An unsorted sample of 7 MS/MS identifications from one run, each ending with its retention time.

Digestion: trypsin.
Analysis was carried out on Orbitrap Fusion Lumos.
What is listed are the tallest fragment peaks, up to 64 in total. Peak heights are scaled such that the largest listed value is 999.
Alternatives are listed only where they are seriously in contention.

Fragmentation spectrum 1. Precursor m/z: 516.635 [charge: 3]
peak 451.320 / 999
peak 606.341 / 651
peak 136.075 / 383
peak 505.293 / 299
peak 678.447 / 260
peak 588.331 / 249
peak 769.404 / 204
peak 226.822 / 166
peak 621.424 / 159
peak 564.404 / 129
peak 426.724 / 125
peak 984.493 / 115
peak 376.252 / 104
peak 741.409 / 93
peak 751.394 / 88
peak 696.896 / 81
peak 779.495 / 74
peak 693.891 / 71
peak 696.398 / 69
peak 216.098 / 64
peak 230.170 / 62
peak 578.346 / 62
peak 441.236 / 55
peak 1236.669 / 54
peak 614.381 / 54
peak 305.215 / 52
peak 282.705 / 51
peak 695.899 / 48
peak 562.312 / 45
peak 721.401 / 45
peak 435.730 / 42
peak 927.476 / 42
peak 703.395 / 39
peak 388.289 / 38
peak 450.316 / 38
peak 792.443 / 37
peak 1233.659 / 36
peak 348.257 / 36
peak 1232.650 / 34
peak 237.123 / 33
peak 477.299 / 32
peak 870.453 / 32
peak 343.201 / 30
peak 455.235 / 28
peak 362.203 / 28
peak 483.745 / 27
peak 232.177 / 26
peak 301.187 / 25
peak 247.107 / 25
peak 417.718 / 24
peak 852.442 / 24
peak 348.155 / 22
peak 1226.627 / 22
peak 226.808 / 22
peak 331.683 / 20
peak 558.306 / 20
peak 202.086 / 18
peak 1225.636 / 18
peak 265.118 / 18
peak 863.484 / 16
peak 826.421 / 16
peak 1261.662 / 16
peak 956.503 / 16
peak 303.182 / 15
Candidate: (tmtpro)-AETYTGGLK(tmtpro)
Confidence: 0.99
Fragment matches:
451.320 → y1
606.341 → b3
136.075 → imm. Y
505.293 → b2
678.447 → y4
588.331 → b3-18
769.404 → b4
621.424 → y3
564.404 → y2
984.493 → b7
376.252 → b1
741.409 → a4
751.394 → b4-18
779.495 → y5
216.098 → internal TGG
578.346 → a3
305.215 → cleaved tag
282.705 → y2^2+
927.476 → b6
348.257 → a1
237.123 → internal TY-28
477.299 → a2
870.453 → b5
247.107 → internal TY-18
852.442 → b5-18
265.118 → internal TY
956.503 → a7
Recorded at 54.1 min

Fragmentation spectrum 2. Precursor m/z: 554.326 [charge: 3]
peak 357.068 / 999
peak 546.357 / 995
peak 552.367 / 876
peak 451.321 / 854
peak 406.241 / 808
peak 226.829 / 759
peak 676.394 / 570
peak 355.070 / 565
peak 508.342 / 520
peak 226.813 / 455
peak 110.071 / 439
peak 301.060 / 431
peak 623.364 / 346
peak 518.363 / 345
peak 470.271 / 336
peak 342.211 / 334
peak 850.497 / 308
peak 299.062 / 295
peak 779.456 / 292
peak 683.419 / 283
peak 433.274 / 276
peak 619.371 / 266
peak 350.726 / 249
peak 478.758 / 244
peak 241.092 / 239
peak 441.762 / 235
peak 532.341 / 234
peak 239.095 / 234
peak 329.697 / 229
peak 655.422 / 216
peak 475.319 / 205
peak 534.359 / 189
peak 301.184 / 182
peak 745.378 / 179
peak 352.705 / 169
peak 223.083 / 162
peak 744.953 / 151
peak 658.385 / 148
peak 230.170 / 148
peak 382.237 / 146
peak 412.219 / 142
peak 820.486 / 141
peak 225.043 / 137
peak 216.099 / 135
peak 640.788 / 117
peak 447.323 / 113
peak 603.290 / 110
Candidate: (tmtpro)-AGLHQAGVDGK(tmtpro)
Confidence: 0.99
Fragment matches:
546.357 → b3
451.321 → y1
406.241 → b5^2+
508.342 → y2
110.071 → imm. H
623.364 → y3
518.363 → a3
470.271 → b7^2+
342.211 → b4^2+
850.497 → y6
779.456 → y5
683.419 → b4
433.274 → b2
441.762 → b6^2+
655.422 → a4
Recorded at 40.8 min

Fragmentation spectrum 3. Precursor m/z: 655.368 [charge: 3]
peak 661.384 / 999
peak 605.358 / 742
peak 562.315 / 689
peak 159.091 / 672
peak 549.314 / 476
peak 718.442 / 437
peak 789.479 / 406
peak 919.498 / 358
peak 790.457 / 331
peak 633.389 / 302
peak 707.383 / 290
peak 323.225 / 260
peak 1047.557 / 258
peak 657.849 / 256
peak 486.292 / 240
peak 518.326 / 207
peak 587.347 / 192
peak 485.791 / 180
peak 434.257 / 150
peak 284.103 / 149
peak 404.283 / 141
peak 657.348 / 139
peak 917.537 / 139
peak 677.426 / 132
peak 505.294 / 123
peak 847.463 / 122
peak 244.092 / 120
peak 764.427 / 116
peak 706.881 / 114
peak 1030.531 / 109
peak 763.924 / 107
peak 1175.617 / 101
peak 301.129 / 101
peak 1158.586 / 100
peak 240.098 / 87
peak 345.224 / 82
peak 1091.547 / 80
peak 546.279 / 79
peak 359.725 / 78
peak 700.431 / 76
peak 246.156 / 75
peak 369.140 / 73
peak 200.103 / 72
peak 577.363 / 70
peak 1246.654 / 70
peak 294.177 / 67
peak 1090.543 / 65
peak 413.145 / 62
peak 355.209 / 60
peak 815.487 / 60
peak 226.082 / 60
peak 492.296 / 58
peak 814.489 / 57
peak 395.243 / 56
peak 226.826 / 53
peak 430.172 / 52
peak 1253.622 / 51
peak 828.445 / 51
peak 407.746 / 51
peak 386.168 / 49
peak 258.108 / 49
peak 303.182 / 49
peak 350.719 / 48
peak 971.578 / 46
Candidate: (tmtpro)-VNSLAQQEQLGFVAR
Confidence: 0.99
Fragment matches:
605.358 → b3
549.314 → y5
718.442 → b4
789.479 → b5
919.498 → y8
790.457 → y7
1047.557 → y9
518.326 → b2
587.347 → b3-18
404.283 → b1
917.537 → b6
1030.531 → y9-17
1175.617 → y10
1158.586 → y10-17
345.224 → y3
700.431 → b4-18
246.156 → y2
577.363 → a3
1246.654 → y11
492.296 → y4
386.168 → internal QQE
Recorded at 68.2 min

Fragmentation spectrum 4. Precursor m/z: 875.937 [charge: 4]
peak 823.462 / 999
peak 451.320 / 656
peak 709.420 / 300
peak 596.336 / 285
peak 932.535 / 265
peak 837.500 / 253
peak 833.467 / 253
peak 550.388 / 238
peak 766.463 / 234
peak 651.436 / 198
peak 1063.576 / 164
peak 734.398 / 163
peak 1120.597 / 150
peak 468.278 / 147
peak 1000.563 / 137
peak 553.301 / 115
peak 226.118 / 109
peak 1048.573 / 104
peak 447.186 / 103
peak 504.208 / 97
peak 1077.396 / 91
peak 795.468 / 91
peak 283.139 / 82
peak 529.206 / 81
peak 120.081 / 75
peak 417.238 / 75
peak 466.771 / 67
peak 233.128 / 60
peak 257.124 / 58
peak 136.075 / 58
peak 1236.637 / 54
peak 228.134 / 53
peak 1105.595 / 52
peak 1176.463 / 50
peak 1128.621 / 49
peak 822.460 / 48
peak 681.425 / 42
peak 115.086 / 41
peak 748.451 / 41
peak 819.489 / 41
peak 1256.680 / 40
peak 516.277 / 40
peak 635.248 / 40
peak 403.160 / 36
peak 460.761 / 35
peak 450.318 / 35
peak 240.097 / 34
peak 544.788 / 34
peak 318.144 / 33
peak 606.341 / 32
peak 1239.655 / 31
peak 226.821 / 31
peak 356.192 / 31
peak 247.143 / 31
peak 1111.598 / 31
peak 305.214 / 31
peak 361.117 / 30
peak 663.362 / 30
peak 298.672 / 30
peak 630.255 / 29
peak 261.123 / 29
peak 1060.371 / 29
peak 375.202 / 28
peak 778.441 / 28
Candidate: (tmtpro)-YQLNPQGMDTSNMDVFVQQYADTVK(tmtpro)
Confidence: 0.99
Fragment matches:
823.462 → b4
451.320 → y1
709.420 → b3
596.336 → b2
837.500 → y5
550.388 → y2
766.463 → y4
651.436 → y3
468.278 → b1
1000.563 → y6
226.118 → internal PQ
1048.573 → b6
795.468 → a4
283.139 → internal PQG
529.206 → internal PQGMD
120.081 → imm. F
257.124 → internal QQ
136.075 → imm. Y
1236.637 → b8
228.134 → internal LN
1105.595 → b7
1128.621 → y7
681.425 → a3
748.451 → y4-18
819.489 → y5-18
1256.680 → y8
1239.655 → y8-17
356.192 → internal QLN
247.143 → internal VF
1111.598 → y7-17
305.214 → cleaved tag
361.117 → internal NMD
630.255 → internal PQGMDT
375.202 → internal FVQ
Recorded at 85.8 min

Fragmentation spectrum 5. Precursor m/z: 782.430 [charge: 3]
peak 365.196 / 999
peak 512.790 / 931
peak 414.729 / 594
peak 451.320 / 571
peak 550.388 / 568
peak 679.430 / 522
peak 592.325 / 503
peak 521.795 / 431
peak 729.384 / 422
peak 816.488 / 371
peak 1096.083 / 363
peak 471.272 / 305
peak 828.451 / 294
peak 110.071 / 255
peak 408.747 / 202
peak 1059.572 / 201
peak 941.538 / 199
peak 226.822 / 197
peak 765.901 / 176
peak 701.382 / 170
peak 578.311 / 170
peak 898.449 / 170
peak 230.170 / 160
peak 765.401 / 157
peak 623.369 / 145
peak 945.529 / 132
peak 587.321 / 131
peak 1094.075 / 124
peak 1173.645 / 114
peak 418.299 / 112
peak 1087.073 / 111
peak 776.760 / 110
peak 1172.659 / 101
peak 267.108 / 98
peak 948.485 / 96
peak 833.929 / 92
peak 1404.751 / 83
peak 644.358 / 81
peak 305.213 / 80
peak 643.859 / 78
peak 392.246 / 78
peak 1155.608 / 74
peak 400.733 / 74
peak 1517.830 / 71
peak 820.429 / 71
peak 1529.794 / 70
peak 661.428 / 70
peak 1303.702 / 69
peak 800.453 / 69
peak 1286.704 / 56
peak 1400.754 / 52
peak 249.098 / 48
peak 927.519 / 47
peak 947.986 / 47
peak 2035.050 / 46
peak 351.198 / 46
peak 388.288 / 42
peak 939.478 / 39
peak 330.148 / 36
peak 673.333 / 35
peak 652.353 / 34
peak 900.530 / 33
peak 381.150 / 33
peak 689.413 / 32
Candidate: (tmtpro)-SAEHVLTMLNEHEVK(tmtpro)
Confidence: 0.99
Fragment matches:
365.196 → b4^2+
512.790 → b7-18^2+
414.729 → b5^2+
451.320 → y1
550.388 → y2
679.430 → y3
592.325 → b3
521.795 → b7^2+
729.384 → b4
816.488 → y4
471.272 → b6^2+
828.451 → b5
110.071 → imm. H
408.747 → y4^2+
1059.572 → y6
941.538 → b6
765.901 → b11^2+ isotope
578.311 → b8-18^2+
898.449 → b13^2+
765.401 → b11^2+
945.529 → y5
587.321 → b8^2+
776.760 → precursor-17^3+
1172.659 → y7
267.108 → internal EH
948.485 → b14^2+ isotope
833.929 → b12^2+
1404.751 → y9
644.358 → b9^2+ isotope
305.213 → cleaved tag
643.859 → b9^2+
392.246 → b1
1155.608 → b8-18
1517.830 → y10
1529.794 → b11
1303.702 → y8
800.453 → a5
1286.704 → b9
1400.754 → b10
249.098 → internal EH-18
927.519 → y5-18
947.986 → b14^2+
939.478 → b14-17^2+
652.353 → y8^2+
381.150 → internal NEH
Recorded at 66.0 min

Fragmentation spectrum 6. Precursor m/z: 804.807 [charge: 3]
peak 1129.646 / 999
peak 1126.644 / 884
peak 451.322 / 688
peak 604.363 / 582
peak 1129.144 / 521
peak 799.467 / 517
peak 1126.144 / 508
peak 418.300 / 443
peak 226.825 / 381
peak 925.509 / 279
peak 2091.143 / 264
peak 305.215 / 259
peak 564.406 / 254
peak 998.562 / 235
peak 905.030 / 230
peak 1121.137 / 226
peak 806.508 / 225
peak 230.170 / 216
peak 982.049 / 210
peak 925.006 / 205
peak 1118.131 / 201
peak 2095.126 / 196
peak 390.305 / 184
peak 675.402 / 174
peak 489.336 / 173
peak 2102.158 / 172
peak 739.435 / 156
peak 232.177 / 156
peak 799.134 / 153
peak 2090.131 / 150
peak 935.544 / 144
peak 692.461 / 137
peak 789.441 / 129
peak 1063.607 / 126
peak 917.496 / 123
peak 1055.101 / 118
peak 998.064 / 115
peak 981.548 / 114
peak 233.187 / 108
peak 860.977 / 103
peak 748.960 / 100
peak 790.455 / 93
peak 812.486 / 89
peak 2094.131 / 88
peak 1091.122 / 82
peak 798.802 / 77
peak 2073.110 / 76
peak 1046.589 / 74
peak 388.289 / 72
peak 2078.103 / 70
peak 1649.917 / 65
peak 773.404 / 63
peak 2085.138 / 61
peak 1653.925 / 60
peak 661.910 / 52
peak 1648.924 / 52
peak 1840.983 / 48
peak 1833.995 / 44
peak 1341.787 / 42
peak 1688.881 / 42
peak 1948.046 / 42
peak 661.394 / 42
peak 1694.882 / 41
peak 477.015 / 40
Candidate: (tmtpro)-IADGQQK(tmtpro)QENQIK(tmtpro)
Confidence: 0.99
Fragment matches:
451.322 → y1
604.363 → b3
418.300 → b1
925.509 → b11^2+ isotope
305.215 → cleaved tag
564.406 → y2
998.562 → y12^2+ isotope
905.030 → y10^2+
806.508 → y4
982.049 → b12^2+ isotope
925.006 → b11^2+
390.305 → a1
675.402 → b7^2+
489.336 → b2
739.435 → b8^2+
799.134 → precursor-17^3+
935.544 → y5
692.461 → y3
789.441 → b5
1063.607 → y6
917.496 → b6
998.064 → y12^2+
981.548 → b12^2+
860.977 → b10^2+
812.486 → y8^2+
798.802 → precursor-18^3+
1046.589 → y6-17
661.394 → b4
Recorded at 47.6 min

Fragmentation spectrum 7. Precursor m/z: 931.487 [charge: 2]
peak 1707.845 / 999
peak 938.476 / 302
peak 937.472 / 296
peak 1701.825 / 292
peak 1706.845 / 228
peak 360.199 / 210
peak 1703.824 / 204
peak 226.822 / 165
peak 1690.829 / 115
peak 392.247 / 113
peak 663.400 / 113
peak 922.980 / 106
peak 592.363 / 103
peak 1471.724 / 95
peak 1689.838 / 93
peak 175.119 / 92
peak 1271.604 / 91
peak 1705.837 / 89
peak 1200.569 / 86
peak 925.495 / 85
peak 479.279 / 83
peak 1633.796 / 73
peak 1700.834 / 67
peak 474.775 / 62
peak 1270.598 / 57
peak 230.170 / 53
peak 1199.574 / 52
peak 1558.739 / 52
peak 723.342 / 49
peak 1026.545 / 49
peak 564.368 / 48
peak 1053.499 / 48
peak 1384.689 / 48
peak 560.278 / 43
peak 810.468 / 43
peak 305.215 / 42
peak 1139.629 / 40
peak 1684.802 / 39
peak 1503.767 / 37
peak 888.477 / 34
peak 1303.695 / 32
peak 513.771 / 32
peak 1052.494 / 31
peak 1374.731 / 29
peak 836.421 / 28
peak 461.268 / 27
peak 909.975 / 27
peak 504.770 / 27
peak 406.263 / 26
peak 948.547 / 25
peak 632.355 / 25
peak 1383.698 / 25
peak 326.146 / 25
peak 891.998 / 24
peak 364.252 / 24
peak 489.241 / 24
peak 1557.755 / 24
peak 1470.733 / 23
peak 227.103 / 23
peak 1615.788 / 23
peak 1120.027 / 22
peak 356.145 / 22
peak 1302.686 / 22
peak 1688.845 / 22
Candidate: (tmtpro)-SSLAFDTLYAEGQR
Confidence: 0.99
Fragment matches:
938.476 → y8 isotope
937.472 → y8
360.199 → y3
392.247 → b1
663.400 → b4
922.980 → precursor-17^2+
592.363 → b3
175.119 → y1
925.495 → b6
479.279 → b2
1270.598 → y11
1199.574 → y10
723.342 → y6
1026.545 → b7
564.368 → a3
560.278 → y5
810.468 → b5
305.215 → cleaved tag
1139.629 → b8
1303.695 → b9 isotope
1052.494 → y9
836.421 → y7
461.268 → b2-18
1383.698 → y12
364.252 → a1
489.241 → y4
1470.733 → y13
1302.686 → b9
Recorded at 71.3 min